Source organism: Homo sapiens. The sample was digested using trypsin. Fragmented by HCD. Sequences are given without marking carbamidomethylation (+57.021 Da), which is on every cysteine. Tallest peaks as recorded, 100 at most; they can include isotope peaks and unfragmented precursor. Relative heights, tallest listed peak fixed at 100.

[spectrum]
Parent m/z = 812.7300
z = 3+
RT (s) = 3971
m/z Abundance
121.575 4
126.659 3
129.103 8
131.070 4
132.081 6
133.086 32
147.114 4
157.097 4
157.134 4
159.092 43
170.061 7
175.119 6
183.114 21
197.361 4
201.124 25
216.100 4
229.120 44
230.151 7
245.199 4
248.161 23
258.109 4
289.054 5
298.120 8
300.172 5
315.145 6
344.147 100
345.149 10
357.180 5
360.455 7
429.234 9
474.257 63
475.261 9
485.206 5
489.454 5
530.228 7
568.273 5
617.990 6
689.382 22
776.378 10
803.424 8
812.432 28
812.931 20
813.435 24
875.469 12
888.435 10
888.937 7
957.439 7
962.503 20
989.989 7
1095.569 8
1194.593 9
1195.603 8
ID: LDDLWQLDLETMSWSKPETK picked at isotope +1
Estimated probability: 80%
Other contenders: LDDLWQ(deam)LDLETMSWSKPETK (confidence 10%)
Protein: Host cell factor 2 (HCFC2, Q9Y5Z7)
Position in protein: 219-238
Taxon: Homo sapiens
Observed mass: 2435.168 Da (M+1 peak)
Annotated peaks for the leading candidate: 344.15 b3 | 474.26 y4 | 229.12 b2 | 159.09 imm W | 201.12 a2 | 248.16 y2 | 689.38 y6 | 962.50 y8 | 875.47 y7 | 776.38 y13^2+ | 345.15 b3 M+1 | 888.44 y15-NH3^2+ | 475.26 y4 M+1 | 429.23 y7-H2O^2+ | 1194.59 y10 | 129.10 y1-H2O | 1195.60 y10 M+1 | 989.99 y16^2+ | 230.15 y2-H2O | 888.94 y15-NH3^2+ M+1 | 530.23 int DDLW | 315.15 int WQ | 357.18 int QLD | 300.17 int LW | 147.11 y1